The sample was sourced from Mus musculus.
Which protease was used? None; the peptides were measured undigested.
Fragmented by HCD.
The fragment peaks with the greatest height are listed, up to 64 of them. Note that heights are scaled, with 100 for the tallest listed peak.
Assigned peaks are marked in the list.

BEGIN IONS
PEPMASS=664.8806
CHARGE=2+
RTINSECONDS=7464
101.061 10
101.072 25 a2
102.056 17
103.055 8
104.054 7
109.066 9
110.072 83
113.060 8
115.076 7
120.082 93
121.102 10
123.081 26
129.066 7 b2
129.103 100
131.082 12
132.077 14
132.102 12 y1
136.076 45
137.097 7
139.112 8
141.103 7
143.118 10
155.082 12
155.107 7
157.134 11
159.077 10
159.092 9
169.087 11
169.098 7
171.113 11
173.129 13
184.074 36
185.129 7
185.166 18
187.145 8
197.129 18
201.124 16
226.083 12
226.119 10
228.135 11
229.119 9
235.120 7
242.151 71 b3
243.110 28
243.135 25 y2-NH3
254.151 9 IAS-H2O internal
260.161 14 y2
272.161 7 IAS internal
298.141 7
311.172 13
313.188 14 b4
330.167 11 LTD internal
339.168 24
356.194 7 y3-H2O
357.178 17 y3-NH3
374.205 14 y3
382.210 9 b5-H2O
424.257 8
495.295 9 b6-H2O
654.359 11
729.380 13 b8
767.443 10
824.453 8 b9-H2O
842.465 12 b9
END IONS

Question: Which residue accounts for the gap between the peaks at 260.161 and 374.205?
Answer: The difference is 114.044, which corresponds to asparagine (N), residue mass 114.043.

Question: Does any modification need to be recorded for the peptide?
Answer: No, none.

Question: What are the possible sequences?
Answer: AGIASLTDLLNQL
Est. probability: 99%
Alternatives: none in contention

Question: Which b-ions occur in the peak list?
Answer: b2, b3, b4, b8 and b9.

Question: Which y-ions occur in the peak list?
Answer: y1, y2 and y3.

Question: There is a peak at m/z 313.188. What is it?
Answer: Ion: b4. m/z: 313.188. Corresponds to the first 4 residues (AGIA), charge 1+.